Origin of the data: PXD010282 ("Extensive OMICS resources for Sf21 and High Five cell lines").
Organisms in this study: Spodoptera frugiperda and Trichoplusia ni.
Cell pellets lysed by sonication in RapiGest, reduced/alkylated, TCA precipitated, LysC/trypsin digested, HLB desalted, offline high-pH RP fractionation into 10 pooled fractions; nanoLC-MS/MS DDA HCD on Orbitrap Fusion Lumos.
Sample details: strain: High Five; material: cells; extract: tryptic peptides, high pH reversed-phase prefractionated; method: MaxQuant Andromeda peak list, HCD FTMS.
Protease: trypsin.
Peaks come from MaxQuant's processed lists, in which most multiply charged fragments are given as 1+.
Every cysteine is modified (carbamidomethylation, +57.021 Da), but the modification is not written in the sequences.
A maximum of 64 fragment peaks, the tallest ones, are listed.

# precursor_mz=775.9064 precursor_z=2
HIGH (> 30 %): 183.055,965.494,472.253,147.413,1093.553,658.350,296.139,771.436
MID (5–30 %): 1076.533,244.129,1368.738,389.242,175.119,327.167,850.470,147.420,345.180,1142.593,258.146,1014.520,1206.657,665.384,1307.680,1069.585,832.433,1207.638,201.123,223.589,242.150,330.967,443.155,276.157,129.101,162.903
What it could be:
* SGVTLQDANYILEK, probability 99%
PTMs: none | Chemical formula: C68H111N17O24 | Monoisotopic mass: 1549.7988 Da | Matched intensity: 38% | Precursor neutral mass: 1549.798 Da | Residues the ladder does not order: S1-V3, A8-N9, Y10-I11, E13-K14
Interpreted peaks: 965.494 -> y8, 1093.553 -> y9, 1076.533 -> y9-NH3, 244.129 -> b3, 389.242 -> y3, 327.167 -> b4-H2O, 850.470 -> y7, 345.180 -> b4, 258.146 -> y2-H2O, 1206.657 -> y10, 665.384 -> y5, 1307.680 -> y11, 276.157 -> y2, 129.101 -> y1-H2O